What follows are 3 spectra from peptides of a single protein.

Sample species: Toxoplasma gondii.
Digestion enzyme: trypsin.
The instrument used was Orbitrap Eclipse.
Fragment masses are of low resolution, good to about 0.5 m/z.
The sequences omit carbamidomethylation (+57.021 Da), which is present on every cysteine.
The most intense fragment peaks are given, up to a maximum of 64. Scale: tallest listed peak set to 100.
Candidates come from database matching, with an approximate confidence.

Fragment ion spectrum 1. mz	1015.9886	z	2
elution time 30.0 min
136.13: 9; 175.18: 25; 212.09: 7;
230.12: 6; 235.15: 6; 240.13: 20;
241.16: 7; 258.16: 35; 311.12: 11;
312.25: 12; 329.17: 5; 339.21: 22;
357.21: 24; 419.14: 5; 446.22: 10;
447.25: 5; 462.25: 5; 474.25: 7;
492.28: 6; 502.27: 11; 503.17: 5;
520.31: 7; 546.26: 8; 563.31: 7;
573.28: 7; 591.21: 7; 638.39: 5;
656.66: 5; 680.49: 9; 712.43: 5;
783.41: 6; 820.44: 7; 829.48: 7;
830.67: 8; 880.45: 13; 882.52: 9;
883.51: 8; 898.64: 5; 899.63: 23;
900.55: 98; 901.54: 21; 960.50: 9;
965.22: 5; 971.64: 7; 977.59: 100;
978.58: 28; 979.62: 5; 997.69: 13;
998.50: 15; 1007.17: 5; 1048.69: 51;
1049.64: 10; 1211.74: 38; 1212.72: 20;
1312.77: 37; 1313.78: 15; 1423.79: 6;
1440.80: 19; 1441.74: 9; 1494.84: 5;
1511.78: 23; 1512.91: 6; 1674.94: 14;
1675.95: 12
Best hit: EQVYAQTYAPSLGSSHHR, 0.99
Fragment assignments:
136.13: 9 <Y immonium>; 175.18: 25 <y1+>; 212.09: 7 <n/a>;
230.12: 6 <a2+>; 235.15: 6 <n/a>; 240.13: 20 <b2-H2O+>;
241.16: 7 <n/a>; 258.16: 35 <b2+>; 311.12: 11 <n/a>;
312.25: 12 <y2+>; 329.17: 5 <a3+>; 339.21: 22 <b3-H2O+>;
357.21: 24 <b3+>; 419.14: 5 <n/a>; 446.22: 10 <n/a>;
447.25: 5 <n/a>; 462.25: 5 <n/a>; 474.25: 7 <n/a>;
492.28: 6 <a4+>; 502.27: 11 <b4-H2O+>; 503.17: 5 <n/a>;
520.31: 7 <b4+>; 546.26: 8 <n/a>; 563.31: 7 <a5+>;
573.28: 7 <b5-H2O+>; 591.21: 7 <b5+>; 638.39: 5 <n/a>;
656.66: 5 <n/a>; 680.49: 9 <y6+>; 712.43: 5 <n/a>;
783.41: 6 <n/a>; 820.44: 7 <b7+>; 829.48: 7 <n/a>;
830.67: 8 <n/a>; 880.45: 13 <y8+>; 882.52: 9 <n/a>;
883.51: 8 <n/a>; 898.64: 5 <n/a>; 899.63: 23 <n/a>;
900.55: 98 <n/a>; 901.54: 21 <n/a>; 960.50: 9 <y9-NH3+>;
965.22: 5 <n/a>; 971.64: 7 <n/a>; 977.59: 100 <y9+>;
978.58: 28 <y9+ M+1>; 979.62: 5 <n/a>; 997.69: 13 <n/a>;
998.50: 15 <n/a>; 1007.17: 5 <parent-H2O++>; 1048.69: 51 <y10+>;
1049.64: 10 <y10+ M+1>; 1211.74: 38 <y11+>; 1212.72: 20 <y11+ M+1>;
1312.77: 37 <y12+>; 1313.78: 15 <y12+ M+1>; 1423.79: 6 <y13-NH3+>;
1440.80: 19 <y13+>; 1441.74: 9 <y13+ M+1>; 1494.84: 5 <y14-NH3+>;
1511.78: 23 <y14+>; 1512.91: 6 <y14+ M+1>; 1674.94: 14 <y15+>;
1675.95: 12 <y15+ M+1>

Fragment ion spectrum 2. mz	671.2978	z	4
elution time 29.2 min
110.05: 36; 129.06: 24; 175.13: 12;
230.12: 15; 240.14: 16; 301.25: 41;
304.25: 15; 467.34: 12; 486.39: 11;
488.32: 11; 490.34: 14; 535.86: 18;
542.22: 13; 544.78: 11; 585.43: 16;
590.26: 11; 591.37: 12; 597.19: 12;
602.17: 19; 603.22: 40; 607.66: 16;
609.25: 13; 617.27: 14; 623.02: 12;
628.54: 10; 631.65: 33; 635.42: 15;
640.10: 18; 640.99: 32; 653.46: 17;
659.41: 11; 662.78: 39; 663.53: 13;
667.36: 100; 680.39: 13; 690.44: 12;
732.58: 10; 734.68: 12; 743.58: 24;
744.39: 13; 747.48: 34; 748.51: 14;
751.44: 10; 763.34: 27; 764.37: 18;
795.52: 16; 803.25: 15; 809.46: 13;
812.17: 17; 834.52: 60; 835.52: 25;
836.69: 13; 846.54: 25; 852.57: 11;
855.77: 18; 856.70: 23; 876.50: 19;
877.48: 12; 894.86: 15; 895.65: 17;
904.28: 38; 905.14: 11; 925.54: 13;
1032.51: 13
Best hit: KEDDCDLPSHTELNGHSGSLGEER, 0.99
Fragment assignments:
110.05: 36 <H immonium>; 129.06: 24 <n/a>; 175.13: 12 <y1+>;
230.12: 15 <n/a>; 240.14: 16 <n/a>; 301.25: 41 <n/a>;
304.25: 15 <y2+>; 467.34: 12 <n/a>; 486.39: 11 <y9++>;
488.32: 11 <b4+>; 490.34: 14 <y4+>; 535.86: 18 <n/a>;
542.22: 13 <n/a>; 544.78: 11 <n/a>; 585.43: 16 <y5-H2O+>;
590.26: 11 <n/a>; 591.37: 12 <n/a>; 597.19: 12 <n/a>;
602.17: 19 <n/a>; 603.22: 40 <y17+++ or y5+>; 607.66: 16 <n/a>;
609.25: 13 <n/a>; 617.27: 14 <n/a>; 623.02: 12 <n/a>;
628.54: 10 <y12++>; 631.65: 33 <n/a>; 635.42: 15 <n/a>;
640.10: 18 <n/a>; 640.99: 32 <y18+++>; 653.46: 17 <n/a>;
659.41: 11 <n/a>; 662.78: 39 <n/a>; 663.53: 13 <n/a>;
667.36: 100 <n/a>; 680.39: 13 <n/a>; 690.44: 12 <y6+>;
732.58: 10 <n/a>; 734.68: 12 <n/a>; 743.58: 24 <y14++>;
744.39: 13 <n/a>; 747.48: 34 <y7+>; 748.51: 14 <y7+ M+1>;
751.44: 10 <n/a>; 763.34: 27 <b6+>; 764.37: 18 <n/a>;
795.52: 16 <n/a>; 803.25: 15 <n/a>; 809.46: 13 <y22+++>;
812.17: 17 <y15++>; 834.52: 60 <y8+>; 835.52: 25 <y8+ M+1>;
836.69: 13 <n/a>; 846.54: 25 <n/a>; 852.57: 11 <n/a>;
855.77: 18 <y16++>; 856.70: 23 <b15++>; 876.50: 19 <b7+>;
877.48: 12 <b7+ M+1>; 894.86: 15 <n/a>; 895.65: 17 <n/a>;
904.28: 38 <y17++>; 905.14: 11 <n/a>; 925.54: 13 <n/a>;
1032.51: 13 <n/a>

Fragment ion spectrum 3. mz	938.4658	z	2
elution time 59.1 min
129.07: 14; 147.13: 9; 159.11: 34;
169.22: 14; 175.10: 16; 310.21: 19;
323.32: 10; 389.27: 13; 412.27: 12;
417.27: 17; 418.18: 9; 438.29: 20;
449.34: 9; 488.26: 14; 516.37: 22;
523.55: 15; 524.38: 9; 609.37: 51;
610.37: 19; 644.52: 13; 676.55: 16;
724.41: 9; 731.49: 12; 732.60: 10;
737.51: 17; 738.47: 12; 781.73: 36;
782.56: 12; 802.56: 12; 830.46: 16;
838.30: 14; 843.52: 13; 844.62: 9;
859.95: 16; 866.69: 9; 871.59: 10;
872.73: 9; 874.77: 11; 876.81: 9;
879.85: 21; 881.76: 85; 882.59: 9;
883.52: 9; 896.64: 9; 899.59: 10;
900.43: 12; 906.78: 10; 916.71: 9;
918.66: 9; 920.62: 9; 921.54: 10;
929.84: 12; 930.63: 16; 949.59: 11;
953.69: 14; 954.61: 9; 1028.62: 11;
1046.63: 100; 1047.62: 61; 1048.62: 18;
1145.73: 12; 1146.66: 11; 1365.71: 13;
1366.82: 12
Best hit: GAWPVGYVPPKDPSDYK, 0.99
Fragment assignments:
129.07: 14 <b2+>; 147.13: 9 <y1+>; 159.11: 34 <W immonium>;
169.22: 14 <n/a>; 175.10: 16 <n/a>; 310.21: 19 <y2+>;
323.32: 10 <n/a>; 389.27: 13 <n/a>; 412.27: 12 <b4+>;
417.27: 17 <n/a>; 418.18: 9 <n/a>; 438.29: 20 <n/a>;
449.34: 9 <n/a>; 488.26: 14 <n/a>; 516.37: 22 <n/a>;
523.55: 15 <n/a>; 524.38: 9 <n/a>; 609.37: 51 <y5+>;
610.37: 19 <y5+ M+1>; 644.52: 13 <n/a>; 676.55: 16 <n/a>;
724.41: 9 <y6+>; 731.49: 12 <b7+>; 732.60: 10 <n/a>;
737.51: 17 <n/a>; 738.47: 12 <n/a>; 781.73: 36 <y14++>;
782.56: 12 <n/a>; 802.56: 12 <n/a>; 830.46: 16 <b8+>;
838.30: 14 <n/a>; 843.52: 13 <n/a>; 844.62: 9 <n/a>;
859.95: 16 <n/a>; 866.69: 9 <n/a>; 871.59: 10 <n/a>;
872.73: 9 <n/a>; 874.77: 11 <y15++>; 876.81: 9 <n/a>;
879.85: 21 <n/a>; 881.76: 85 <n/a>; 882.59: 9 <n/a>;
883.52: 9 <n/a>; 896.64: 9 <n/a>; 899.59: 10 <n/a>;
900.43: 12 <n/a>; 906.78: 10 <n/a>; 916.71: 9 <n/a>;
918.66: 9 <n/a>; 920.62: 9 <n/a>; 921.54: 10 <n/a>;
929.84: 12 <n/a>; 930.63: 16 <n/a>; 949.59: 11 <y8+>;
953.69: 14 <n/a>; 954.61: 9 <n/a>; 1028.62: 11 <n/a>;
1046.63: 100 <y9+>; 1047.62: 61 <y9+ M+1>; 1048.62: 18 <n/a>;
1145.73: 12 <y10+>; 1146.66: 11 <n/a>; 1365.71: 13 <y12+>;
1366.82: 12 <y12+ M+1>

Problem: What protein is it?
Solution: Uncharacterized protein (TGME49_272520, S8F506).

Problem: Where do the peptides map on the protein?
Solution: EQVYAQTYAPSLGSSHHR (92-109), KEDDCDLPSHTELNGHSGSLGEER (237-260), GAWPVGYVPPKDPSDYK (356-372).

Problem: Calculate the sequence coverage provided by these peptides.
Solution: 59 of 401 residues; coverage 15%.